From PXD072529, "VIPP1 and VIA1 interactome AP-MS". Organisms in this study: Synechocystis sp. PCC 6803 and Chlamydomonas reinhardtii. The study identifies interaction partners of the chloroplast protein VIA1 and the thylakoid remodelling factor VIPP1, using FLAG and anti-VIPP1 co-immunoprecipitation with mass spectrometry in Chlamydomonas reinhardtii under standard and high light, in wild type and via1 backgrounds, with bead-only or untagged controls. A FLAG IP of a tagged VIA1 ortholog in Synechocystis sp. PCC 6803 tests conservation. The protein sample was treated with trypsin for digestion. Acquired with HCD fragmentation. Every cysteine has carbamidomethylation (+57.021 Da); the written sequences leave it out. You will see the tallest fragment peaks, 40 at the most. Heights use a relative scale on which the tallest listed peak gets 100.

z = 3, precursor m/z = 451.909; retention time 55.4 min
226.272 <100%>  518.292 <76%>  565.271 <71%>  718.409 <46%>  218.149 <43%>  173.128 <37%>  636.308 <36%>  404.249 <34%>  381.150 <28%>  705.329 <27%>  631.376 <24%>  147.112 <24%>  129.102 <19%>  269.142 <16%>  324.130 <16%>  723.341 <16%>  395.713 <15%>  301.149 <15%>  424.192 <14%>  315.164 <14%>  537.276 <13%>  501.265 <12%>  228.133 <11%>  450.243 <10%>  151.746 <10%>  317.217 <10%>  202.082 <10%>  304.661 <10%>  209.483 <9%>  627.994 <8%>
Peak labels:
y(1) +K: 147.112
y(2) +A: 218.149
y(3) +V: 317.217
y(4) +S: 404.249
y(5) +N: 518.292
y(6) +L: 631.376
y(7) +S: 718.409
b(3) +DAH: 324.130
b(4) +G: 381.150
b(6) +AL: 565.271
b(7) +A: 636.308
b(8) +S: 723.341
y(1)-H2O: 129.102
y(5)-NH3: 501.265
b(8)-H2O: 705.329
a(6): 537.276
int. NS: 202.082
int. LN: 228.133
int. NSV: 301.149
int. SLN: 315.164
Likeliest peptide: DAHGALASLNSVAK, 0.99
Chemical formula: C57H96N18O20 | Calculated mass: 1352.7048 Da | Explained intensity: 70% | Cleavages seen: 10 of 13 | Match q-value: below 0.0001 | Precursor neutral mass: 1352.705 Da